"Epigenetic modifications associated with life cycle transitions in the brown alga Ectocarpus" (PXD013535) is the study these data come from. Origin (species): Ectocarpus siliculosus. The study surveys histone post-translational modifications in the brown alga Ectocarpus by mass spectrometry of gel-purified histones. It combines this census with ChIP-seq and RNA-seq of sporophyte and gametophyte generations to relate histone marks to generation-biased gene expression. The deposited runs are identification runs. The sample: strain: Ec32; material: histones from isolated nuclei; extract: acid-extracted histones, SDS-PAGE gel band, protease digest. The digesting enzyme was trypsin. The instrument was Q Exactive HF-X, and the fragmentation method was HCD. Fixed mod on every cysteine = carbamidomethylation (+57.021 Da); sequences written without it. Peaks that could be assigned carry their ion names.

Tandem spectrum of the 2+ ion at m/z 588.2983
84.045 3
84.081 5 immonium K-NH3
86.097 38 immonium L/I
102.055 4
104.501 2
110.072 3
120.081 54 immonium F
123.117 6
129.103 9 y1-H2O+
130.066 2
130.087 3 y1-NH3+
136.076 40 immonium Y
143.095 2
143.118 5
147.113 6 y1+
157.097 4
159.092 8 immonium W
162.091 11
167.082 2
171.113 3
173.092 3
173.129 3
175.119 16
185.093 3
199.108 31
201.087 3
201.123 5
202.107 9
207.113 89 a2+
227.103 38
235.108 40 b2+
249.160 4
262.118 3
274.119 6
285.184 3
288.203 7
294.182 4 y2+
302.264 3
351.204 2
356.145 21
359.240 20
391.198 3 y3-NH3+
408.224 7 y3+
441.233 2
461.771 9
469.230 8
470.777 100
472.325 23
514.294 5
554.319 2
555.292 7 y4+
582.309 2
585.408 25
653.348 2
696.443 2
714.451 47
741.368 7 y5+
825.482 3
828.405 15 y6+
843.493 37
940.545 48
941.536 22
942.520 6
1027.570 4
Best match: AYLSWFNFK, probability 0.99
Theoretical neutral mass: 1174.5811 Da; Intensity explained: 37%; Bond coverage: 7 of 8; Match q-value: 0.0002
Likely co-fragmented peptide: FSPEELLALR (2+, m/z 587.83): y1+ 175.12, y2+ 288.20, y3+ 359.24, y4+ 472.33, y5+ 585.41, y6+ 714.45, y7+ 843.49, y8+ 940.55